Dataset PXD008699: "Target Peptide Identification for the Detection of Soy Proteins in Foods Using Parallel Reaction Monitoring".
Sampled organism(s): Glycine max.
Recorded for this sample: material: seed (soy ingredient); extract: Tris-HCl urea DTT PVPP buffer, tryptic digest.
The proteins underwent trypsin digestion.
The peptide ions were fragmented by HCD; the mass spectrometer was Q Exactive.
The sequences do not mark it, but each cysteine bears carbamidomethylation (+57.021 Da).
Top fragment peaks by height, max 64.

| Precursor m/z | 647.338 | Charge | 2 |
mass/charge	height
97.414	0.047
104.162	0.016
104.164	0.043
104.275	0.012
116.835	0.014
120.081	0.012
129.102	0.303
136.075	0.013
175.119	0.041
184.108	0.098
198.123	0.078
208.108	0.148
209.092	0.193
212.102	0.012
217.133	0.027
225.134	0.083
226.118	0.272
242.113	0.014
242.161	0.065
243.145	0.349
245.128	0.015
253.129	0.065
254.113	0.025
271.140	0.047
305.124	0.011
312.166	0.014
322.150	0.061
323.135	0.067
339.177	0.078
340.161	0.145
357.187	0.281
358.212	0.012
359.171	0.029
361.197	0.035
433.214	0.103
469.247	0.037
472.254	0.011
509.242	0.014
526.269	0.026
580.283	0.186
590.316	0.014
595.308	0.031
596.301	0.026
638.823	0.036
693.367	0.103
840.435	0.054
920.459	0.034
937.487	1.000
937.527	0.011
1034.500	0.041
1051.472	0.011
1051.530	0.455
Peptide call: NKNPFLFGSNR 99%
Modifications: none
Molecular formula: C58H88N18O16
Theoretical neutral mass: 1292.6626 Da
Matched intensity: 72%
Backbone bonds with an ion: 8 of 10
Precursor neutral mass: 1292.661 Da
Stretches of unproven order: G8-N10
Annotation:
120.081	imm. F
175.119	y1
184.108	internal NP-CO
212.102	internal NP
217.133	internal PF-CO
225.134	b2-H2O
226.118	b2-NH3
243.145	b2
245.128	internal PF
339.177	b3-H2O
340.161	b3-NH3
357.187	b3
358.212	internal PFL
359.171	y3-NH3
433.214	y4
469.247	y8^2+
472.254	internal NPFL
526.269	y9^2+
580.283	y5
590.316	y10^2+
638.823	parent-NH3^2+
693.367	y6
840.435	y7
920.459	y8-NH3
937.487	y8
1034.500	y9-NH3
1051.530	y9